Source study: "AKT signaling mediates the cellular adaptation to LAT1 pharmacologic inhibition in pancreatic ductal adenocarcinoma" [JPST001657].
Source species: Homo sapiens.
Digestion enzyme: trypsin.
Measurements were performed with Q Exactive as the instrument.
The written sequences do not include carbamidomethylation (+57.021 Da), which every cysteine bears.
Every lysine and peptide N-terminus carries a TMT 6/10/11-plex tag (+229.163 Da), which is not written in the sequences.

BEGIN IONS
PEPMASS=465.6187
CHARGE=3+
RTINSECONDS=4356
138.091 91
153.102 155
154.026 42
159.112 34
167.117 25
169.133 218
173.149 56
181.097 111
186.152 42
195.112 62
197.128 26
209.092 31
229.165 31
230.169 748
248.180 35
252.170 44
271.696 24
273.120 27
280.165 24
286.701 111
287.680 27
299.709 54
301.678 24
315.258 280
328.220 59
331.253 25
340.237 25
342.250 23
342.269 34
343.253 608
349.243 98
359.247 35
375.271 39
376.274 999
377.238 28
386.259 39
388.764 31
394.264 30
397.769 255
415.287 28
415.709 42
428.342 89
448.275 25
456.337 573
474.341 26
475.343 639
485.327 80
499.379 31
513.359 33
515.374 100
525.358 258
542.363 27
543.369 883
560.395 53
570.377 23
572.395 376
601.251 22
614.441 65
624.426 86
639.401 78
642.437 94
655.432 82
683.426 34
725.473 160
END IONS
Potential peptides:
  IISVT[+79.9663]PVK - 99%
Modified residues: phosphorylation on T5
Chemical formula: C56[13C]8H114N11[15N]2O18P
Error: -0.6 ppm
Cleavages seen: 7 of 7
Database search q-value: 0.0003
From protein: Sister chromatid cohesion protein PDS5 homolog A (PDS5A, Q29RF7)
Residues the ladder does not order: none
Identified fragments:
mz,ion
376.274,y1
475.343,y2
572.395,y3
286.701,y3²⁺
343.253,b1
456.337,b2
543.369,b3
642.437,b4
359.247,y1-NH3
655.432,y4-H3PO4
328.220,y4-H3PO4²⁺
525.358,b3-H2O
624.426,b4-H2O
725.473,b5-H3PO4
315.258,a1
428.342,a2
515.374,a3
614.441,a4
169.133,int PV-CO
197.128,int PV
230.169,intact tag